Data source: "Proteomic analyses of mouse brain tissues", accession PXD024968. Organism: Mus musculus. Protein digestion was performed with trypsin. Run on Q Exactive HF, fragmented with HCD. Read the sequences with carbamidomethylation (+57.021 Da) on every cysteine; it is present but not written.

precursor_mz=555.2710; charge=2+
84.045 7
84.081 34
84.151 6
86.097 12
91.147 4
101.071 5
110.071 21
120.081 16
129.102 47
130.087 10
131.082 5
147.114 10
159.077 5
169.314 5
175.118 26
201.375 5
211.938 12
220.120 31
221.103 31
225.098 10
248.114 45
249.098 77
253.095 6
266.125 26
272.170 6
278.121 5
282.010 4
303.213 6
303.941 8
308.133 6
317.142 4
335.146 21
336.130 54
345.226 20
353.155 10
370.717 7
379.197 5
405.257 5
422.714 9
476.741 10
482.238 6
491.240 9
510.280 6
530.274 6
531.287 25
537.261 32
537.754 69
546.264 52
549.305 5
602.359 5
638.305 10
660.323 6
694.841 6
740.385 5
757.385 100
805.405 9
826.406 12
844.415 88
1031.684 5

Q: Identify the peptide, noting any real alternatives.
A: QHSPEGEGLR (prob. 99%)

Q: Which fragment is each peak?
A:
y1	175.118
y3	345.226
y5	531.287
y6	660.323
y7	757.385
y7(2+)	379.197
y8	844.415
y8(2+)	422.714
y9(2+)	491.240
b2	266.125
b3	353.155
y8-H2O	826.406
y9-H2O(2+)	482.238
b2-H2O	248.114
b2-NH3	249.098
b3-H2O	335.146
b3-NH3	336.130
a1	101.071
parent-H2O(2+)	546.264
int. HS	225.098
E-H2O immonium	84.045
L/I immonium	86.097
H immonium	110.071

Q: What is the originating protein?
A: Cardiomyopathy-associated protein 5 (Cmya5, Q70KF4), residues 3513 to 3522.

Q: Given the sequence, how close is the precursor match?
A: The mass error is +1.2 ppm, as the calculated m/z is 555.2703.

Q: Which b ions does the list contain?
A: b2 and b3.